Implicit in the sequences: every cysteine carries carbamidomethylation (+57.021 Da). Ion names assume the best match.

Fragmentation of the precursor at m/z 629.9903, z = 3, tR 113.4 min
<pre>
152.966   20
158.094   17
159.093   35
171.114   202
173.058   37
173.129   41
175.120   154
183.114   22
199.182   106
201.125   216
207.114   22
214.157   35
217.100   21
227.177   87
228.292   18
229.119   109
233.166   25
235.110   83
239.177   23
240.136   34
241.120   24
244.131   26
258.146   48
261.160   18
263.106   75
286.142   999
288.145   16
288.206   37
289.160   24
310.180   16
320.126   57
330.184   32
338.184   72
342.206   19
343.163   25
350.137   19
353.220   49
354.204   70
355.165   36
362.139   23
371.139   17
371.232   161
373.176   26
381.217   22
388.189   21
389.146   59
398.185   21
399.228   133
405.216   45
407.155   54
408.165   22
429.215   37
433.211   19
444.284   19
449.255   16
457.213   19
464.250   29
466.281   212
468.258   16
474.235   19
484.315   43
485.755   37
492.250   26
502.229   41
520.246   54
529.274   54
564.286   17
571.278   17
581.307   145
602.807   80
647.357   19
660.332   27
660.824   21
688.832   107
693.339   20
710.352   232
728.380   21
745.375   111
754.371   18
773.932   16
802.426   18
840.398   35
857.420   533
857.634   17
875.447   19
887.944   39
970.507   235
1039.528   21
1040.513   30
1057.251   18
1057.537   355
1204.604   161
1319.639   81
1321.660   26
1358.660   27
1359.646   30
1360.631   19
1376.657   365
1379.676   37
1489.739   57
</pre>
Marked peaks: 175.120 is y_1+, 338.184 is y_2+, 466.281 is y_3+, 581.307 is y_4+, 710.352 is y_5+, 857.420 is y_6+, 429.215 is y_6++, 970.507 is y_7+, 485.755 is y_7++, 1057.537 is y_8+, 529.274 is y_8++, 1204.604 is y_9+, 602.807 is y_9++, 1319.639 is y_10+, 1376.657 is y_11+, 688.832 is y_11++, 1489.739 is y_12+, 745.375 is y_12++, 887.944 is y_15++, 171.114 is b_2+, 286.142 is b_3+, 399.228 is b_4+, 158.094 is y_1-NH3+, 449.255 is y_3-NH3+, 564.286 is y_4-NH3+, 840.398 is y_6-NH3+, 1039.528 is y_8-H2O+, 1040.513 is y_8-NH3+, 1358.660 is y_11-H2O+, 381.217 is b_4-H2O+, 258.146 is a_3+, 371.232 is a_4+, 173.058 is GD internal, 173.129 is SL-CO internal, 183.114 is SL-H2O internal, 199.182 is LL-CO internal, 201.125 is SL internal, 207.114 is FS-CO internal, 217.100 is FS-H2O internal, 227.177 is LL internal, 229.119 is DL internal, 233.166 is LF-CO internal, 235.110 is FS internal, 244.131 is DK internal, 261.160 is LF internal, 263.106 is DF internal, 320.126 is GDF internal, 342.206 is DLL internal, 350.137 is DFS internal, 355.165 is EDK-H2O internal, 373.176 is EDK internal, 433.211 is LGDF internal, 520.246 is FEDK internal
Possible identities:
  IGDLLGDFSLFEDKYR 0.99
PTMs: none; Molecular formula: C87H130N20O27; Error: +4.0 ppm; Explained intensity: 82%; Bond coverage: 15 of 15; Source protein: Adenylosuccinate synthetase (A0A8R2R9Y5); Measured neutral mass: 1886.949 Da; Residues the ladder does not order: none

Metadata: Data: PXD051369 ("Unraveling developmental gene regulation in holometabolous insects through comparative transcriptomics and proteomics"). Organism of origin: Bombyx mori. Sample details: material: whole animal; time: egg, freshly laid (white); stage: egg. Proteolysis was carried out with trypsin. Run on Orbitrap Exploris 480, fragmented with HCD.